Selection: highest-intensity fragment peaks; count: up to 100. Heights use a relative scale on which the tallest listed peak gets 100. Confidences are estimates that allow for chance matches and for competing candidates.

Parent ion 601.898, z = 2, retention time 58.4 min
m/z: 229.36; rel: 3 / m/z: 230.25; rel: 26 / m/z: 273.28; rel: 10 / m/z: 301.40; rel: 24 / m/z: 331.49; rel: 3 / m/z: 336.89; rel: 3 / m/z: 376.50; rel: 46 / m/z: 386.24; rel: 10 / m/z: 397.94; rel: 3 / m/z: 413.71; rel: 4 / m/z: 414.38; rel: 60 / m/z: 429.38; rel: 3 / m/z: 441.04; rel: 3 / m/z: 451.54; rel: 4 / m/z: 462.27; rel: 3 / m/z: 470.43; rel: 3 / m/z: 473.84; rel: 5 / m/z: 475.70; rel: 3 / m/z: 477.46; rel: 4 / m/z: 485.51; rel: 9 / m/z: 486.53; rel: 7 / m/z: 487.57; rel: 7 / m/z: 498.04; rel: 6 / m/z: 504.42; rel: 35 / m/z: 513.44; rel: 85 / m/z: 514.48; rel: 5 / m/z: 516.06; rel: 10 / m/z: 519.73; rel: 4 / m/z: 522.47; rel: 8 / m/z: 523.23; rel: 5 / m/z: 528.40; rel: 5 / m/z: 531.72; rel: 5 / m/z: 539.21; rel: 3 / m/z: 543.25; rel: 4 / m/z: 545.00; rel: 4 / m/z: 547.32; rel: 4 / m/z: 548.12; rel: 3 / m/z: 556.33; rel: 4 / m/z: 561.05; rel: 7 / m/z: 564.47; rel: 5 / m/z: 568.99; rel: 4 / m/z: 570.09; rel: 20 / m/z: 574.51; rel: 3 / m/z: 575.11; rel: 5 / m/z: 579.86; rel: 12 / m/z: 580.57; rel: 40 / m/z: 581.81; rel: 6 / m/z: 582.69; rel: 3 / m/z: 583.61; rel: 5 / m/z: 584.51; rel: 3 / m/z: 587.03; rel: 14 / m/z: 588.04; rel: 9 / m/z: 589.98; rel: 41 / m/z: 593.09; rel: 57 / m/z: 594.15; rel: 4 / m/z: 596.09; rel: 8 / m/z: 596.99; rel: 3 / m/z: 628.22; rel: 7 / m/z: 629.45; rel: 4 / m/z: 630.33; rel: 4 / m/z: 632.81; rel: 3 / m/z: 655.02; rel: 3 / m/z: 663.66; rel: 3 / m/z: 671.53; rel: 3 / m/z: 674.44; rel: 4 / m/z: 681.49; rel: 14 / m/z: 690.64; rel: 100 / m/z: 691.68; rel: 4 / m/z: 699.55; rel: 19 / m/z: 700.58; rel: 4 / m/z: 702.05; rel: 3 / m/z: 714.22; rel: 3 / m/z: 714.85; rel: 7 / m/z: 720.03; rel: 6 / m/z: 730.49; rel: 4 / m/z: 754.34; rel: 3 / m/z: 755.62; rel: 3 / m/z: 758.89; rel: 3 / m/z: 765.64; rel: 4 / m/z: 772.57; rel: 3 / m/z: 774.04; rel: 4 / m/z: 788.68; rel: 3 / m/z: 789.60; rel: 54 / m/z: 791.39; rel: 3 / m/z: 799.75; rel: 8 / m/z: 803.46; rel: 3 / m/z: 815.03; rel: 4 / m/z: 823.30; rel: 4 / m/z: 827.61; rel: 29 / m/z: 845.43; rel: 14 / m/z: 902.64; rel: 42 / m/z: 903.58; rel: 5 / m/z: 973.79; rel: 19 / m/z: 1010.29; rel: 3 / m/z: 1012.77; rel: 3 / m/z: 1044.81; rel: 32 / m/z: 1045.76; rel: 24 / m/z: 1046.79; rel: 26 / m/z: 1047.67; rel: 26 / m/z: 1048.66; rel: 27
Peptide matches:
- (tmt)-ALVSVQK(tmt) [0.80]
Matched peaks: 376.50 y(1), 504.42 y(2), 690.64 y(4), 789.60 y(5), 902.64 y(6), 301.40 b(1), 414.38 b(2), 513.44 b(3), 699.55 b(5), 827.61 b(6), 772.57 y(5)-NH3, 681.49 b(5)-H2O, 273.28 a(1), 485.51 a(3), 386.24 a(2) or y(5)-H2O^2, 593.09 p-H2O^2, 514.48 b(3) isotope, 691.68 y(4) isotope, 700.58 b(5) isotope, 903.58 y(6) isotope

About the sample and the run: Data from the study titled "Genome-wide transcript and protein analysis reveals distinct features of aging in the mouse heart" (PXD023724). The sample comes from Mus musculus. Cross-sectional aging study of hearts from genetically diverse Diversity Outbred mice at 6, 12 and 18 months of age, combining transcriptome and TMT proteome data to find age-related changes and genetic loci modulating them. Ten mice of mixed age and sex were labelled per TMT 10-plex batch, and each batch was fractionated. Cleaved with trypsin. The fragmentation method was CID, and the measurements were made on Orbitrap Fusion. MS2 resolution: low (0.5 m/z tolerance).